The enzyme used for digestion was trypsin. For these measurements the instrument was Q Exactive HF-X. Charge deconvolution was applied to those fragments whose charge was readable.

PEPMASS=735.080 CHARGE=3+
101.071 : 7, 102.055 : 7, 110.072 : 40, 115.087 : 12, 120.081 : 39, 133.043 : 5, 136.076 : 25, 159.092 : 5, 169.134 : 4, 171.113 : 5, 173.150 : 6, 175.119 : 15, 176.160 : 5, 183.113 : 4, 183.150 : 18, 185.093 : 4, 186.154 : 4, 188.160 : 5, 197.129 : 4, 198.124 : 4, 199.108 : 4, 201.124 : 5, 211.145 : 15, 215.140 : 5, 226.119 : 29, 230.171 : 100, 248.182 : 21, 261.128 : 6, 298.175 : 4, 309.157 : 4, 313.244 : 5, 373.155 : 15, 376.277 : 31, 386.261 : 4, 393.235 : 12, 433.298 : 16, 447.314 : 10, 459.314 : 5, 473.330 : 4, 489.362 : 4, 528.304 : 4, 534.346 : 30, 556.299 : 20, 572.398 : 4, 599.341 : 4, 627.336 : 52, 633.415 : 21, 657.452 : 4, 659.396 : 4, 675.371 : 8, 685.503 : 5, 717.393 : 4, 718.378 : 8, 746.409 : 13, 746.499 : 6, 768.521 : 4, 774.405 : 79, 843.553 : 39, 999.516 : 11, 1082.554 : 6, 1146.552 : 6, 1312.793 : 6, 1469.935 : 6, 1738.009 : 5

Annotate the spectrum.
- y2, 433.298
- y3, 534.346
- y4, 633.415
- y5, 746.499
- y6, 843.553
- b1, 393.235
- b2, 556.299
- b3, 627.336
- b4, 774.405
- b6, 999.516
- b7, 1146.552
- b7-64, 1082.554
- a2, 528.304
- a3, 599.341
- a4, 746.409
- internal-TP-28, 171.113
- internal-VT-18, 183.113
- internal-PL-28, 183.150
- internal-IT-18, 197.129
- internal-PQ-28, 198.124
- internal-TP, 199.108
- internal-VT, 201.124
- internal-PL, 211.145
- internal-IT, 215.140
- internal-PQ, 226.119
- internal-M[Oxidation]I, 261.128
- internal-PQM[Oxidation], 373.155
- internal-TK[TMT6plex], 459.314
- internal-PLVTK[TMT6plex], 768.521
- Q immonium, 101.071
- F immonium, 120.081
- Y immonium, 136.076
- intact tag, 230.171

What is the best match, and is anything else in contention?
1) [TMT6plex]-YYAFPQM[Oxidation]ITPLVTK[TMT6plex]G - 99%

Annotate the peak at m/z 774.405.
m/z 774.405: b4, the first 4 residues (YYAF), charge 1+.

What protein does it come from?
Guanidinoacetate N-methyltransferase (GAMT, Q14353), residues 222 to 236.

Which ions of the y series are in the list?
y2, y3, y4, y5 and y6.